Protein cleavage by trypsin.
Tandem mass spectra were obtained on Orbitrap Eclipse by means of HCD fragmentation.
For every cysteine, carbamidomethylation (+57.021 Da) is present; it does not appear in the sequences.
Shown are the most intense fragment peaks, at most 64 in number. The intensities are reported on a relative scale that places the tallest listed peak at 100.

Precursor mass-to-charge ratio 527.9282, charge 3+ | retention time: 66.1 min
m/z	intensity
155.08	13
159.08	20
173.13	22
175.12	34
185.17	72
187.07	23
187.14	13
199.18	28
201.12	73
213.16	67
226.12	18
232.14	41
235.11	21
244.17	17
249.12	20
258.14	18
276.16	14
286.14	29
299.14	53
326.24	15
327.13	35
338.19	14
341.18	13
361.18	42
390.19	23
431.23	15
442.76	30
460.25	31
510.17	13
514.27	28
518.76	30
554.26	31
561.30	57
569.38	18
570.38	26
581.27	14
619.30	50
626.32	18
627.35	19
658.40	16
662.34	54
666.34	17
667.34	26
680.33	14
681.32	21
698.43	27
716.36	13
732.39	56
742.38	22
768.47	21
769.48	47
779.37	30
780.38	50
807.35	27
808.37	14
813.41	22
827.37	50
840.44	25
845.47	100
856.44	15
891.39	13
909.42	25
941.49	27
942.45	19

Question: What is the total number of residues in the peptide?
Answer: It has 14 residues.

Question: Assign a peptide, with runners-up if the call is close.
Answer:
1. ASEEKDFLTTVEGR, confident

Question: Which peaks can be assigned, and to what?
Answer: 561.30 is y5, 662.34 is y6, 361.18 is y3, 232.14 is y2, 175.12 is y1, 460.25 is y4, 807.35 is b7, 159.08 is b2